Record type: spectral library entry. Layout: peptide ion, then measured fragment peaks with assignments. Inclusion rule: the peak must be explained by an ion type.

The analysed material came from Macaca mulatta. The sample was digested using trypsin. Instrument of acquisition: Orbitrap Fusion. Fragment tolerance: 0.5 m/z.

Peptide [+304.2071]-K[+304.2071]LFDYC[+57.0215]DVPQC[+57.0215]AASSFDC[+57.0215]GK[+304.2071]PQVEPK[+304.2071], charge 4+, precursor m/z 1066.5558
1001.5 100 "y6"
1308.1 96 "y18++"
776.4 90 "y4"
825.4 87 "b8++"
775.9 82 "b7++"
1088.9 76 "b13++"
1649.9 73 "b8"
1650.9 54 "y9"
548.3 53 "y2"
1002.6 51 "y6 M+1"
872.4 42 "y18+++"
556.9 31 "b4++"
1632.3 22 "b20++"
1651.8 21 "y9 M+1"
1239.6 20 "b24+++"
1000.6 18 "y12++"
1044.0 16 "y13++"
1357.7 16 "y19++"
549.4 15 "y2 M+1"
1550.8 15 "b7"
659.3 14 "y3-H2O"
1079.9 12 "y14++ or b13-H2O++"
1576.7 12 "y22++"
957.0 11 "y11++"
451.2 10 "y1"
883.6 10 "y10++"
1551.8 10 "b7 M+1"
Confidence: very high, 99%

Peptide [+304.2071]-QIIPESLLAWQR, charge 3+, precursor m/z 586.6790
635.4 100 "b9++"
550.3 100 "y9++"
659.4 95 "b3"
534.3 74 "b7-H2O++"
489.2 55 "y3"
560.3 55 "y4"
599.8 55 "b8++"
546.4 49 "b2"
673.3 39 "y5"
1099.6 38 "y9"
660.4 20 "b3 M+1"
1100.6 19 "y9 M+1"
330.2 18 "b3++"
728.9 18 "b10++"
477.7 14 "b6-H2O++"
490.2 13 "y3 M+1"
561.2 13 "y4 M+1"
674.3 11 "y5 M+1"
541.8 10 "y9-NH3++ or y9-H2O++"
543.8 9 "b7++"
486.8 9 "b6++"
547.4 8 "b2 M+1"
303.2 7 "y2"
954.6 6 "b6-H2O"
433.3 6 "b1"
873.5 5 "y7"
472.2 5 "y3-NH3"
1081.5 4 "y9-H2O"
792.4 3 "b11++"
Confidence: very high, 99%

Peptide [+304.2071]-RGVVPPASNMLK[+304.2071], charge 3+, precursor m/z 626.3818
451.4 100 "y1"
564.4 87 "y2"
657.3 81 "b10++"
581.3 72 "y8++"
591.8 70 "b9++"
620.6 65 "parent-H2O+++"
713.9 59 "b11++"
716.5 39 "b4"
695.4 30 "y3"
534.8 16 "b8++"
565.3 16 "y2 M+1"
491.3 15 "b7++"
Confidence: very high, 99%

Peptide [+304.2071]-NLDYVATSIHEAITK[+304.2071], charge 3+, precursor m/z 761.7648
552.3 100 "y2"
866.4 90 "b13++"
809.9 84 "b12++"
810.4 74 "b4"
736.5 69 "y4"
774.3 68 "b11++"
709.9 65 "b10++"
665.4 50 "y3"
451.2 49 "y1"
865.5 45 "y5"
1002.6 35 "y6"
1263.7 29 "b9-H2O"
501.8 26 "y6++"
916.9 23 "b14++"
1063.6 20 "b7-H2O"
647.3 19 "b3"
1003.6 15 "y6 M+1"
1264.6 12 "b9-H2O M+1"
452.2 11 "y1 M+1"
532.3 10 "b2 or b7-H2O++"
Confidence: very high, 99%

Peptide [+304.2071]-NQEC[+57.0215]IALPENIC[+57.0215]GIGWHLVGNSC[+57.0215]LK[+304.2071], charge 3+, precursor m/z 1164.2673
1133.6 100 "b7"
1134.6 71 "b7 M+1"
982.5 57 "y6"
1180.0 32 "y18++"
1020.5 32 "b6"
1081.5 31 "y7"
983.5 26 "y6 M+1"
1255.6 26 "b19++"
1021.4 22 "b6 M+1"
1331.7 21 "y9"
1574.8 20 "y11"
949.4 19 "b5"
1082.5 18 "y7 M+1"
1194.7 18 "y8"
1206.1 17 "b18++"
1195.7 15 "y8 M+1"
1575.8 15 "y11 M+1"
811.4 14 "y4"
1332.6 14 "y9 M+1"
451.3 11 "y1"
1473.2 11 "y23++"
836.3 11 "b4"
1359.5 11 "b9"
1272.1 10 "y20++"
1360.6 10 "b9 M+1"
1341.1 10 "b21++"
925.5 9 "y5"
Confidence: very high, 99%